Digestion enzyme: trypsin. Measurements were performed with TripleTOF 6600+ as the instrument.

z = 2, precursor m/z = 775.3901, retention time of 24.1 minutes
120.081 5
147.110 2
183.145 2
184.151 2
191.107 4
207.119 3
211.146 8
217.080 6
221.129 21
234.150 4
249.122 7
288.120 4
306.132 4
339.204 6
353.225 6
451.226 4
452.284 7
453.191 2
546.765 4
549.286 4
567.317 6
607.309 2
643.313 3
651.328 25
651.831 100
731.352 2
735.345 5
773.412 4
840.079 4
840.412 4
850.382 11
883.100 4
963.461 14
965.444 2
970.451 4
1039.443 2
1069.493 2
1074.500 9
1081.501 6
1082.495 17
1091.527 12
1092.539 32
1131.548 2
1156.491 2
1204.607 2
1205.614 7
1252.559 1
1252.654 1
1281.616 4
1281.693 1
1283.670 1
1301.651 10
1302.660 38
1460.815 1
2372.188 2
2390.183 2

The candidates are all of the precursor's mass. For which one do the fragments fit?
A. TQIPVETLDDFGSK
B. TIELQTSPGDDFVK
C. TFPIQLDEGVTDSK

C - TFPIQLDEGVTDSK. b and y ions matched: 1 for A, 3 for B and 10 for C.

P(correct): 99%
Assigned peaks: 120.081 = immonium F | 147.110 = y1+ | 221.129 = a2+ | 249.122 = b2+ | 339.204 = int. PIQ | 452.284 = int. PIQL | 549.286 = y5+ | 651.328 = y12++ | 735.345 = y7+ | 850.382 = y8+ | 963.461 = y9+ | 1074.500 = y10-NH3+ | 1091.527 = y10+ | 1204.607 = y11+ | 1283.670 = y12-H2O+ | 1301.651 = y12+